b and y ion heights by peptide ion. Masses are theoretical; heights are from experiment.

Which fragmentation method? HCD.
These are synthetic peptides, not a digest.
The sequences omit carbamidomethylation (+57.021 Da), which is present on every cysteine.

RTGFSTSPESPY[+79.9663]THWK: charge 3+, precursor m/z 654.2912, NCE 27
147.1128 20 y1
333.1921 50 y2
369.1825 20 b7^2+
417.7089 30 b8^2+
456.1942 519 y6^2+
462.2459 40 b4
470.2510 30 y3
482.2302 70 b9^2+
499.7102 490 y7^2+
525.7462 60 b10^2+
549.2780 50 b5
571.2987 40 y4
612.7579 729 y9^2+
650.3256 210 b6
656.2739 100 y10^2+
737.3577 999 b7
814.3284 60 y5
814.8407 30 b14^2+
907.8803 10 b15^2+
911.3811 629 y6
963.4531 350 b9
998.4131 390 y7
1050.4851 180 b10
1127.4558 80 y8
1224.5085 150 y9
1311.5405 10 y10

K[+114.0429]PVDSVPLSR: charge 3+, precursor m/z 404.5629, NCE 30
175.1190 90 y1
236.6475 400 y4^2+
262.1510 110 y2
321.1663 10 b5^2+
340.1979 40 b2
375.2350 240 y3
439.2664 60 b3
472.2878 999 y4
554.2933 60 b4
641.3253 440 b5
740.3937 70 b6

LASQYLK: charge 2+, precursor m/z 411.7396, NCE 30
147.1128 639 y1
185.1284 380 b2
260.1969 250 y2
423.2602 310 y3
551.3188 80 y4
563.2824 30 b5
638.3508 999 y5
709.3879 979 y6

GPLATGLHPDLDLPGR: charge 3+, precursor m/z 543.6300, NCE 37
155.0815 569 b2
175.1190 60 y1
232.1404 10 y2
268.1656 100 b3
329.1932 160 y3
339.2027 30 b4
441.7376 80 y8^2+
442.2773 529 y4
480.2509 120 b10^2+
510.2671 150 y9^2+
557.3042 70 y5
595.3198 40 y11^2+
645.8437 90 y12^2+
670.3882 240 y6
681.3622 140 y13^2+
737.9042 70 y14^2+
785.4152 110 y7
786.4307 30 y15^2+
882.4680 999 y8
1019.5269 100 y9
1189.6324 20 y11

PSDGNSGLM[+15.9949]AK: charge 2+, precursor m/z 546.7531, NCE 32
147.1128 569 y1
185.0921 509 b2
218.1499 210 y2
300.1190 170 b3
357.1405 110 b4
365.1853 160 y3
535.2908 220 y5
622.3229 220 y6
736.3658 100 y7
793.3873 410 y8
908.4142 509 y9
995.4462 999 y10

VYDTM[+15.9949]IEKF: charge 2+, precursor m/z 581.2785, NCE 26
166.0863 90 y1
263.1390 330 b2
294.1812 190 y2
378.1660 100 b3
423.2238 70 y3
479.2137 30 b4
498.7390 20 b8^2+
531.7443 120 y8^2+
536.3079 60 y4
626.2490 50 b5
683.3433 50 y5
739.3331 50 b6
784.3909 180 y6
868.3757 100 b7
899.4179 999 y7
996.4706 30 b8
1062.4812 350 y8

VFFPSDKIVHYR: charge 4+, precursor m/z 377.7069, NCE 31
175.1190 170 y1
238.1242 110 y3^2+
247.1441 60 b2
287.6584 30 y4^2+
338.1823 270 y2
344.2005 20 y5^2+
372.2050 450 y9^3+
408.2480 180 y6^2+
465.7614 130 y7^2+
475.2412 579 y3
509.2774 509 y8^2+
557.8038 629 y9^2+
574.3096 999 y4
631.3380 40 y10^2+
687.3937 619 y5
815.4886 240 y6
930.5156 170 y7
1017.5476 260 y8

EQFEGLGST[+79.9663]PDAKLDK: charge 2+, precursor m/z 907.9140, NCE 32
147.1128 100 y1
258.1085 519 b2
262.1397 170 y2
375.2238 250 y3
405.1768 110 b3
503.3188 170 y4
534.2195 30 b4
574.3559 290 y5
591.2409 50 b5
641.3079 100 y12^2+
689.3828 30 y6
704.3250 50 b6
761.3464 60 b7
779.3635 60 y14^2+
786.4356 999 y7
1054.4817 100 y9
1111.5031 400 y10
1224.5872 70 y11
1281.6086 210 y12
1410.6512 50 y13
1557.7196 50 y14

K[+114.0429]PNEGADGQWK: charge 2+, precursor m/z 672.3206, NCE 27
147.1128 450 y1
333.1921 400 y2
340.1979 430 b2
518.2722 450 y4
551.2516 210 y10^2+
583.2834 220 b4
711.3420 240 b6
761.3577 460 y7
826.3690 430 b7
890.4003 210 y8
1004.4432 769 y9
1011.4490 689 b9
1101.4960 999 y10